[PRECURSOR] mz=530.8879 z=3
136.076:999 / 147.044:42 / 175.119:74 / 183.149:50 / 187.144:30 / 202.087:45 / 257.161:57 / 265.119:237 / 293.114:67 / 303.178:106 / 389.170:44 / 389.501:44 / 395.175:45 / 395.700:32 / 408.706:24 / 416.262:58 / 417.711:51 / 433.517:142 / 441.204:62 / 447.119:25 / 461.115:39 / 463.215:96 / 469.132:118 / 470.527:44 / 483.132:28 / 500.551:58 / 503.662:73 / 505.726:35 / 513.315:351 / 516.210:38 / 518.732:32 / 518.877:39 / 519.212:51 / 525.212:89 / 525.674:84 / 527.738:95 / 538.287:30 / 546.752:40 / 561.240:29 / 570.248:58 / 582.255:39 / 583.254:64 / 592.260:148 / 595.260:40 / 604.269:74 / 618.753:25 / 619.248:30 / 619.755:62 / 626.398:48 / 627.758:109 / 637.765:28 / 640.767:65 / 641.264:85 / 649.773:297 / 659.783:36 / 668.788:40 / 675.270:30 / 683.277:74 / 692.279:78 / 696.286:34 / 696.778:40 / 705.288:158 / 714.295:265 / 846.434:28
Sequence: YEDEEC(cam)TLPIAGR with a calcium ion in place of two protons (+37.947 Da) (unlocalised) (90%)
Protein's organism: Homo sapiens
Neutral mass: 1589.642 Da
Assigned peaks:
- Imm-Y, 136.08
- y1, 175.12
- y5++, 257.16
- a2, 265.12
- b2, 293.11
- y3, 303.18
- y10+++, 395.18
- y4, 416.26
- y11+++, 433.52
- y5, 513.32
- y9-H2O++, 518.73
- parent-NH3+++, 525.21
- y9++, 527.74
- y10-H2O++, 583.25
- y10++, 592.26
- y6, 626.40
- y11-H2O++, 640.77
- y11-NH3++, 641.26
- y11++, 649.77
- y12-H2O++, 705.29
- y12++, 714.30

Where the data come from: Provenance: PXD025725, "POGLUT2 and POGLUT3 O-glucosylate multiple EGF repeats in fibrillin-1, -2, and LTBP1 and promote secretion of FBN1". Taxonomy: Homo sapiens. Sample details: strain: HEK293T; material: recombinant protein purified from conditioned medium; genotype: POGLUT2 and POGLUT3 double knockout; protein: FBN1 N-terminal fragment. The enzyme used for digestion was trypsin. Acquired on Q Exactive with HCD.